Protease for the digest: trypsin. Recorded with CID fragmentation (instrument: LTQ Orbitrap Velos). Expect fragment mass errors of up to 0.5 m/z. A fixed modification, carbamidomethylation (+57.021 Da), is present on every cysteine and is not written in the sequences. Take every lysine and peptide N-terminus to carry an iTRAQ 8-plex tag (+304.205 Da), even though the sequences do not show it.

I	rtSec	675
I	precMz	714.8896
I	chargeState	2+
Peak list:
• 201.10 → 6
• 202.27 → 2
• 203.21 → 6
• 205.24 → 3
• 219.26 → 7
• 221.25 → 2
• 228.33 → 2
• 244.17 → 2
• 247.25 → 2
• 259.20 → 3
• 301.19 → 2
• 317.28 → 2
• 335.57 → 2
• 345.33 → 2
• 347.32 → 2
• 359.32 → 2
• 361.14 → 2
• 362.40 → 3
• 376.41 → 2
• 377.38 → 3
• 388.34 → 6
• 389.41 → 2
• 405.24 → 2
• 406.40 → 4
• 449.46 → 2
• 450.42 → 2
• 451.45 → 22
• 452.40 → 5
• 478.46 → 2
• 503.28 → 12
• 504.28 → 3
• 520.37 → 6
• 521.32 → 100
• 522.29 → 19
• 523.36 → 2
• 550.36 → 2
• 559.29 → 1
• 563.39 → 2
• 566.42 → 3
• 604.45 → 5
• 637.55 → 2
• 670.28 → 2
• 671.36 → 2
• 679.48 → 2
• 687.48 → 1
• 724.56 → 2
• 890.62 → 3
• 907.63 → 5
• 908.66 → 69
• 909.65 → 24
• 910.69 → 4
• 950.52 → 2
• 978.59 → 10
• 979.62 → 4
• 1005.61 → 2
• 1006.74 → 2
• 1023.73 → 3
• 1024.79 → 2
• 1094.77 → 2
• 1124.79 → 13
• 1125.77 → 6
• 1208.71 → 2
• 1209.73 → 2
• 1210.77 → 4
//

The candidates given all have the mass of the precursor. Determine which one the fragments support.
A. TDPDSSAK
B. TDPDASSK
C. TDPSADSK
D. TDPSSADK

Answer: D, TDPSSADK.

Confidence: confident
Assigned peaks:
b1	406.40
y1	451.45
y1 13C	452.40
b2-H2O or y7-H2O++	503.28
b2	521.32
b2 13C	522.29
y2	566.42
y6-H2O	890.62
y6	908.66
y6 13C	909.65
b7	978.59
b7 13C	979.62
y7	1023.73
y7 13C	1024.79